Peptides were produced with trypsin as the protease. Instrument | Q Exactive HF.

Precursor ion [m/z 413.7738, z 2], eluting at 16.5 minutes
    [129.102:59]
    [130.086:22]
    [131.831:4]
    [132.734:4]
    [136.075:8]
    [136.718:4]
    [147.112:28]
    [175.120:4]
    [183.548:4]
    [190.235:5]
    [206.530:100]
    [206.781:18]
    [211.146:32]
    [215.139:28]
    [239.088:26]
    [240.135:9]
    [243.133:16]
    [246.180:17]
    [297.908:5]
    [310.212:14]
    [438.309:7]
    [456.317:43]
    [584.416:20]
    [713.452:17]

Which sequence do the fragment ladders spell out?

Precursor m/z 413.7738 at 2+ works out to 825.533 Da neutral mass.

Start at 19.018 (water plus a proton) and follow the y series from the C-terminus:
y1 147.112: +128.094 = K
y2 246.180: +99.068 = V
y4 456.317: +210.137 = a gap, perhaps L/I + P
y5 584.416: +128.099 = K
y6 713.452: +129.036 = E
The gap from the last y ion to the whole peptide (MH+) is 113.09, which corresponds to L/I

Putting the steps together: LEK(210.137 Da)VK. This is not a full sequence. Each L may be isoleucine.

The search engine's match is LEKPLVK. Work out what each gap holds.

PL weighs 210.137, for the gap of 210.137.
The peptide's calculated mass is 825.532 Da.

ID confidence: 99%
Labelled peaks:
129.102 → y1-H2O
130.086 → y1-NH3
147.112 → y1
215.139 → a2
243.133 → b2
246.180 → y2
310.212 → int PLV
456.317 → y4
584.416 → y5
713.452 → y6